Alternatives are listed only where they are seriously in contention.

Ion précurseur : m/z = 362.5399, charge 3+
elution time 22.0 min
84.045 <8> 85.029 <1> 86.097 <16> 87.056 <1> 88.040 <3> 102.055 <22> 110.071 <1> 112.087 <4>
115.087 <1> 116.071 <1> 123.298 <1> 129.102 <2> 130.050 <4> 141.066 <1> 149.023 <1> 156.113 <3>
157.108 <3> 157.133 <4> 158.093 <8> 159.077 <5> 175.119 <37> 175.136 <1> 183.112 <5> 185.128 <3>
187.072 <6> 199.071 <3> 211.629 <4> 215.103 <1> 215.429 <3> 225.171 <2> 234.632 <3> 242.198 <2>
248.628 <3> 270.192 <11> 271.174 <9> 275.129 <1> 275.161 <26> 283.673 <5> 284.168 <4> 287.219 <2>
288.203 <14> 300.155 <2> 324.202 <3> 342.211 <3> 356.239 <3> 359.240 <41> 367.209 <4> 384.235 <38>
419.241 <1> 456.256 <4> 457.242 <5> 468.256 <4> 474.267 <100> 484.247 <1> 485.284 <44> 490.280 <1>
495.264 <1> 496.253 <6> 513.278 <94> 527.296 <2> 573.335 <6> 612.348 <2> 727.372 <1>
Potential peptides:
1. RLNEVDAIR, almost certain
Formula: C45H80N16O15 | Mass error: -1.0 ppm | Bonds covered: 7 of 8 | From protein: Glutamine synthetase (glnA, Q0RFE4) | Taxon: Frankia alni | Residues the ladder does not order: R1-L2
Peak identities:
mz,ion
175.119,y1
288.203,y2
359.240,y3
474.267,y4
573.335,y5
270.192,b2
384.235,b3
513.278,b4
612.348,b5
727.372,b6
456.256,b8^2
157.108,y1-H2O
158.093,y1-NH3
271.174,y2-NH3
342.211,y3-NH3
457.242,y4-NH3
367.209,b3-NH3
495.264,b4-H2O
496.253,b4-NH3
248.628,b4-NH3^2
242.198,a2
356.239,a3
485.284,a4
157.133,internal AI-CO
159.077,internal DA-CO
185.128,internal AI
187.072,internal DA
215.103,internal VD
300.155,internal DAI
84.045,E-H2O immonium
86.097,L/I immonium
87.056,N immonium
88.040,D immonium
102.055,E immonium
112.087,R-NH3 immonium

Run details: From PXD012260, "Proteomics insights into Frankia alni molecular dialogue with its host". The sample originates from Frankia alni ACN14a. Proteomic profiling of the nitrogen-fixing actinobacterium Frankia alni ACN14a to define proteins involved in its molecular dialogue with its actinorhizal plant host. Experimental condition: strain: ACN14a. Enzyme used for proteolysis: trypsin. MS instrument: Q Exactive.